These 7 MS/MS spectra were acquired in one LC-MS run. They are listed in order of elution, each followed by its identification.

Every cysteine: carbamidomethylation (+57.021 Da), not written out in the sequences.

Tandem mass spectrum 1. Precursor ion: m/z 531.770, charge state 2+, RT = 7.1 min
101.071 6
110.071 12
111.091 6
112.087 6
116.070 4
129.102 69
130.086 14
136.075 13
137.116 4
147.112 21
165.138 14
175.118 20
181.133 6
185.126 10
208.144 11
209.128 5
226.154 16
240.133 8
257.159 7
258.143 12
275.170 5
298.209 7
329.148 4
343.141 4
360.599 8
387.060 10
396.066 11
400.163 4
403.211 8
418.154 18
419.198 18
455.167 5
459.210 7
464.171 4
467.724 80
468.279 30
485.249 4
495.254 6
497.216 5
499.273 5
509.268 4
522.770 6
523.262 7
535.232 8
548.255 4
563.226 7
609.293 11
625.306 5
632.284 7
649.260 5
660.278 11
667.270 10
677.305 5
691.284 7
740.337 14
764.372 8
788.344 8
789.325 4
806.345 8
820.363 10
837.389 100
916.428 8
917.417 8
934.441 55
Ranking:
* KPPMNGYQK [0.99]
Measured neutral mass: 1061.525 Da
Order not shown by the fragments: none
Fragment ions: 101.071 [immonium Q]; 129.102 [y1-18]; 130.086 [y1-17]; 136.075 [immonium Y]; 147.112 [y1]; 208.144 [b2-18]; 209.128 [b2-17]; 226.154 [b2]; 257.159 [y2-18]; 258.143 [y2-17]; 275.170 [y2]; 343.141 [int PMN]; 400.163 [int PMNG]; 419.198 [y7^2]; 459.210 [y8-17^2]; 467.724 [y8^2]; 495.254 [y4]; 497.216 [int PPMNG]; 522.770 [parent-18^2]; 523.262 [parent-17^2]; 563.226 [int PMNGY]; 609.293 [y5]; 625.306 [b6]; 660.278 [int PPMNGY]; 691.284 [int PMNGYQ]; 740.337 [y6]; 820.363 [y7-17]; 837.389 [y7]; 916.428 [b8]; 917.417 [y8-17]; 934.441 [y8]

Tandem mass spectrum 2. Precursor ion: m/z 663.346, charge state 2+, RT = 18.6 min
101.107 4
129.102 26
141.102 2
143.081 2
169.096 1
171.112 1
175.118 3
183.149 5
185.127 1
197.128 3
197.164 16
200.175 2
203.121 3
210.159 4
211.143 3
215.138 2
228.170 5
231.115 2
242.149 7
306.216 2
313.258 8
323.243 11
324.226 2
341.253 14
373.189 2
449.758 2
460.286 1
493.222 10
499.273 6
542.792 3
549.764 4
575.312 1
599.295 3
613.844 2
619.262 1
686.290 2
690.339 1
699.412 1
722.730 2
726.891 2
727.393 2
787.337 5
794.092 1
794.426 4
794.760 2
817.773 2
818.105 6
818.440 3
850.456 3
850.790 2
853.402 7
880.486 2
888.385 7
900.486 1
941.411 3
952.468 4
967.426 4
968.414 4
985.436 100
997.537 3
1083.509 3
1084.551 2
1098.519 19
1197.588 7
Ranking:
* KVIPTTCTYSR [0.99]
Protein: WD repeat-containing protein 70 (WDR70, Q9NW82)
Measured neutral mass: 1324.677 Da
Order not shown by the fragments: C7-S10
Fragment ions: 101.107 [a1]; 175.118 [y1]; 200.175 [a2]; 210.159 [b2-18]; 211.143 [b2-17]; 228.170 [b2]; 313.258 [a3]; 323.243 [b3-18]; 324.226 [b3-17]; 341.253 [b3]; 493.222 [y8^2]; 549.764 [y9^2]; 599.295 [y10^2]; 686.290 [y5]; 787.337 [y6]; 888.385 [y7]; 967.426 [y8-18]; 968.414 [y8-17]; 985.436 [y8]; 1098.519 [y9]; 1197.588 [y10]

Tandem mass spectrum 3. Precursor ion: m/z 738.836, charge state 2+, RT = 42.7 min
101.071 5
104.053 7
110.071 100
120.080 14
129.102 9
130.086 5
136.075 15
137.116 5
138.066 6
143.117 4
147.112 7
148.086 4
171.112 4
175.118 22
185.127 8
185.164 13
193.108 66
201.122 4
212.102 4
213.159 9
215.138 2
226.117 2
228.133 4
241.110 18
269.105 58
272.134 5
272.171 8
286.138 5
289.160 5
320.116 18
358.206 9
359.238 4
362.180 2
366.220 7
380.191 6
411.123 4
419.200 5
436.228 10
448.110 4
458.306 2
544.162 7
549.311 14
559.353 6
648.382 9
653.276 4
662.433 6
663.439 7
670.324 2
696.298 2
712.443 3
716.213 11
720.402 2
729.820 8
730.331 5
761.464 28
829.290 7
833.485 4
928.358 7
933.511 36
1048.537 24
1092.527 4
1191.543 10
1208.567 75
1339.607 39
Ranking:
* HMCDGDIVIFNR [0.99]
Protein: DNA-directed RNA polymerase II subunit RPB1 (POLR2A, P24928)
Measured neutral mass: 1475.657 Da
Order not shown by the fragments: G5-D6
Fragment ions: 104.053 [immonium M]; 110.071 [immonium H]; 120.080 [immonium F]; 175.118 [y1]; 185.164 [int IV-28]; 213.159 [int IV]; 241.110 [a2]; 269.105 [b2]; 272.134 [y2-17]; 286.138 [int GDI]; 289.160 [y2]; 411.123 [b3-18]; 419.200 [y3-17]; 436.228 [y3]; 448.110 [int CDGD]; 544.162 [b4]; 549.311 [y4]; 648.382 [y5]; 716.213 [b6]; 761.464 [y6]; 829.290 [b7]; 928.358 [b8]; 933.511 [y8]; 1048.537 [y9]; 1191.543 [y10-17]; 1208.567 [y10]; 1339.607 [y11]

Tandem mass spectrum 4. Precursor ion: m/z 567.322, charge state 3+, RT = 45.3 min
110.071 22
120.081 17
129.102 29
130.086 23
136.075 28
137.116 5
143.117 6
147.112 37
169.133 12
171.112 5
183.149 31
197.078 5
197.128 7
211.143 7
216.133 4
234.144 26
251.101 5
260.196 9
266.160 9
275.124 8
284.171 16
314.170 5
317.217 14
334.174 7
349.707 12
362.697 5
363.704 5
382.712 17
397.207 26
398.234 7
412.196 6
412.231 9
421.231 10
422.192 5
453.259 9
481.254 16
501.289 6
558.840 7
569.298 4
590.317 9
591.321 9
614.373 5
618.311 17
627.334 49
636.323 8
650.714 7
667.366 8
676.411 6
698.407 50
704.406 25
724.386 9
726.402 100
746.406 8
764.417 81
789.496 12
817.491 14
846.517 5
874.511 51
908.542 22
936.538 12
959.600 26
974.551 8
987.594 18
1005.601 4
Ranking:
* QRVWGVPIPVFHHK [0.99]
Protein: Isoleucine--tRNA ligase, mitochondrial (IARS2, Q9NSE4)
Measured neutral mass: 1698.944 Da
Order not shown by the fragments: Q1-G5, V10-F11
Fragment ions: 110.071 [immonium H]; 120.081 [immonium F]; 129.102 [y1-18]; 130.086 [y1-17]; 147.112 [y1]; 266.160 [y2-18]; 284.171 [y2]; 314.170 [b5^2]; 363.704 [b6^2]; 382.712 [y6^2]; 412.231 [b7^2]; 421.231 [y3]; 422.192 [int FHH]; 481.254 [int PVFH]; 618.311 [int PVFHH]; 627.334 [b5]; 667.366 [y5]; 698.407 [a6]; 726.402 [b6]; 764.417 [y6]; 908.542 [a8]; 936.538 [b8]; 974.551 [y8]

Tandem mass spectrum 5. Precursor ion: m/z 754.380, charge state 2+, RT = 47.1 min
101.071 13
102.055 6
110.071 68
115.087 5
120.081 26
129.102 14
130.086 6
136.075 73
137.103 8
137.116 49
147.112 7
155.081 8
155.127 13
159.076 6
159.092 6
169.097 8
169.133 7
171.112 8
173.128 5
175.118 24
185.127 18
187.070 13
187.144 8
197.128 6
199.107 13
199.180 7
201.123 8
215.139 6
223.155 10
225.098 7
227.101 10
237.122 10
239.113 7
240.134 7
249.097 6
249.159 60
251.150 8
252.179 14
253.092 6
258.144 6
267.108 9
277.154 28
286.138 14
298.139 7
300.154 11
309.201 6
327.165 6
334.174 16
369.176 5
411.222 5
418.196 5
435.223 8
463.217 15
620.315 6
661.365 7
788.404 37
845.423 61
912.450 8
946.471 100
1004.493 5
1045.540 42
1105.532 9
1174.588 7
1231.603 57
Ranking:
* YLGEVTGPATWSAR [0.99]
Protein: snRNA-activating protein complex subunit 2 (SNAPC2, Q13487)
Measured neutral mass: 1506.745 Da
Order not shown by the fragments: Y1-L2, P8-A9, T10-A13
Fragment ions: 102.055 [immonium E]; 136.075 [immonium Y]; 155.081 [int GP]; 159.076 [int TG]; 159.092 [immonium W]; 169.097 [int PA]; 171.112 [int LG]; 173.128 [int VT-28]; 175.118 [y1]; 187.070 [int GE]; 201.123 [int VT]; 240.134 [int VTG-18]; 249.159 [a2]; 258.144 [int VTG]; 277.154 [b2]; 286.138 [int GEV]; 300.154 [int LGE]; 327.165 [int TGPA]; 334.174 [b3]; 435.223 [a4]; 463.217 [b4]; 620.315 [y5]; 788.404 [y7]; 845.423 [y8]; 946.471 [y9]; 1045.540 [y10]; 1174.588 [y11]; 1231.603 [y12]

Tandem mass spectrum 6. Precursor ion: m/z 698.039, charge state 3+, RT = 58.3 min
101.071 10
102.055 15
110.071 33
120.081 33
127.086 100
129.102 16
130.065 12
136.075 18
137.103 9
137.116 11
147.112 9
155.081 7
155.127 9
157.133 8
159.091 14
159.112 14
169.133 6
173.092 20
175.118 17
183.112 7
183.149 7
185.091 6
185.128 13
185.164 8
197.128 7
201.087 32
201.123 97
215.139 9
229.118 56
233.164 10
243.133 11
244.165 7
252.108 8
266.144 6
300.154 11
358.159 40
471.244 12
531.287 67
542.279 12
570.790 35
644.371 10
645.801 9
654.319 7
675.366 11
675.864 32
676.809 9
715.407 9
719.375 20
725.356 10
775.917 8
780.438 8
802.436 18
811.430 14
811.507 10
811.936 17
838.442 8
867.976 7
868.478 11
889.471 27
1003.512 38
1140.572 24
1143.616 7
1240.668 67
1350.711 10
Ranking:
* DLELALSPIHNSSALPTTGR [0.99]
Protein: Serine/threonine-protein kinase greatwall (MASTL, Q96GX5)
Measured neutral mass: 2091.095 Da
Order not shown by the fragments: D1-L2, P8-I9, P16-G19
Fragment ions: 102.055 [immonium E]; 110.071 [immonium H]; 157.133 [int LA-28]; 175.118 [y1]; 185.091 [int SP]; 185.128 [int LA]; 201.123 [a2]; 215.139 [int LE-28]; 229.118 [b2]; 243.133 [int LE]; 252.108 [int HN]; 266.144 [y5^2]; 300.154 [int PTT]; 358.159 [b3]; 471.244 [b4]; 531.287 [y5]; 542.279 [b5]; 570.790 [y11^2]; 644.371 [y6]; 675.864 [y13^2]; 715.407 [y7]; 719.375 [y14^2]; 775.917 [y15^2]; 802.436 [y8]; 811.430 [y16^2]; 811.936 [y16^2+i]; 867.976 [y17^2]; 868.478 [y17^2+i]; 889.471 [y9]; 1003.512 [y10]; 1140.572 [y11]; 1350.711 [y13]

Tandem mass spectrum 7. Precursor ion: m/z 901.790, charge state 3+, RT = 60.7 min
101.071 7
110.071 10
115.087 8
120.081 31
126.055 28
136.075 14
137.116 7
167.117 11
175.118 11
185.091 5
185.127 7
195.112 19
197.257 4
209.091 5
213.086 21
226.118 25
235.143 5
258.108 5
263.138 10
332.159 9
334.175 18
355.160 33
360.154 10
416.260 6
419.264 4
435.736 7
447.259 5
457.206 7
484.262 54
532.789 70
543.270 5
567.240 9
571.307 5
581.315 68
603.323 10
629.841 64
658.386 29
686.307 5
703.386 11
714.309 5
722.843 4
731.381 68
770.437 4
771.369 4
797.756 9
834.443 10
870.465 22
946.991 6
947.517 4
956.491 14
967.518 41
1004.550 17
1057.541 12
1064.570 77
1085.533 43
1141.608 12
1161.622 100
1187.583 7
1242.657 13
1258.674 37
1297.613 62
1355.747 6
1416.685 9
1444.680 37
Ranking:
* VREAFQPQEPDFPPPPPDLEQLR via the M+1 peak [0.90]
Protein: Vinculin (VCL, P18206)
Measured neutral mass: 2702.348 Da (M+1 peak)
Order not shown by the fragments: V1-F5, P7-Q8, P10-D11, P17-D18, L19-E20, Q21-L22
Fragment ions: 101.071 [immonium Q]; 120.081 [b2-17^2]; 167.117 [int PP-28]; 175.118 [y1]; 185.091 [int PD-28]; 195.112 [int PP]; 213.086 [int PD]; 226.118 [int QP]; 258.108 [int QE]; 355.160 [int PQE]; 360.154 [int PDF]; 416.260 [y3]; 435.736 [y7^2]; 457.206 [int PDFP]; 484.262 [y8^2]; 532.789 [y9^2]; 543.270 [b9^2]; 567.240 [int PQEPD]; 581.315 [y10^2]; 603.323 [b5]; 629.841 [y11^2]; 658.386 [y5]; 703.386 [a6]; 714.309 [int PQEPDF]; 722.843 [b12^2]; 731.381 [b6]; 771.369 [b13^2]; 870.465 [y7]; 956.491 [b8]; 967.518 [y8]; 1057.541 [a9]; 1064.570 [y9]; 1085.533 [b9]; 1161.622 [y10]; 1258.674 [y11]; 1297.613 [b11]; 1416.685 [a12]; 1444.680 [b12]

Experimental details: Organism of origin: Homo sapiens. Experimental condition: strain: HEK293; material: cells; extract: total proteome; method: SILAC labelling; fraction: 14. The protein sample was treated with trypsin for digestion. MS2 fragmentation method: HCD.